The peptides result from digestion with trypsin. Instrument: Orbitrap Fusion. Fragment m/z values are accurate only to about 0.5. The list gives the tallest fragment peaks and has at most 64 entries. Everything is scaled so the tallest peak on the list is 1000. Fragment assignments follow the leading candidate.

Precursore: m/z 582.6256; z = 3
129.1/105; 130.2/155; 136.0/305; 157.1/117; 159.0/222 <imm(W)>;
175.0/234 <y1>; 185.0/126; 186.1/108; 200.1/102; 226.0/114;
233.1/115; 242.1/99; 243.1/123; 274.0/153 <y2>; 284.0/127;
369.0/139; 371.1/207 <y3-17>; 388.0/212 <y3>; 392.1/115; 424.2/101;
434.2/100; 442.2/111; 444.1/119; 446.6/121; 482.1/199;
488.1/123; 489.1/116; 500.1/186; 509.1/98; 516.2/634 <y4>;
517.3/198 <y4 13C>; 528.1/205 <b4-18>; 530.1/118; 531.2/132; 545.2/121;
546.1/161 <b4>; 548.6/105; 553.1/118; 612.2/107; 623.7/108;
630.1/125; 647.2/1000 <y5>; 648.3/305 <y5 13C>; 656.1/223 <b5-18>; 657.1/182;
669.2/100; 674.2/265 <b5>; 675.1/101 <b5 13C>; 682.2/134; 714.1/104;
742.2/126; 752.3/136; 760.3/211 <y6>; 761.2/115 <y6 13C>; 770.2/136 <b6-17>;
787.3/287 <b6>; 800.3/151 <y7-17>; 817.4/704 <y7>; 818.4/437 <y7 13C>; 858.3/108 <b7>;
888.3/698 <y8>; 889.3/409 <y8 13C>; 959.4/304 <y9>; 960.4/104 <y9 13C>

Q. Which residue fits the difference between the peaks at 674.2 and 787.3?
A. Difference 113.1, in line with leucine or isoleucine (L/I) (residue mass 113.1).

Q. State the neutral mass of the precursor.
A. It comes to 1744.855 Da, via (m/z − 1.00728) × 3.

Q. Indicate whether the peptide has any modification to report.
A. No modification to report.

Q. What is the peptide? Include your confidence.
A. WTEEQIAAGLMQNVR
Conf.: 99%

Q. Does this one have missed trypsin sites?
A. There are none.

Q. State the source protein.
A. Glutamate--cysteine ligase, putative (Tery_0242, Q119U6), residues 189 to 203.

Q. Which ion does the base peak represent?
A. That's y5 at m/z 647.2, in other words the last 5 residues (MQNVR), charge 1+.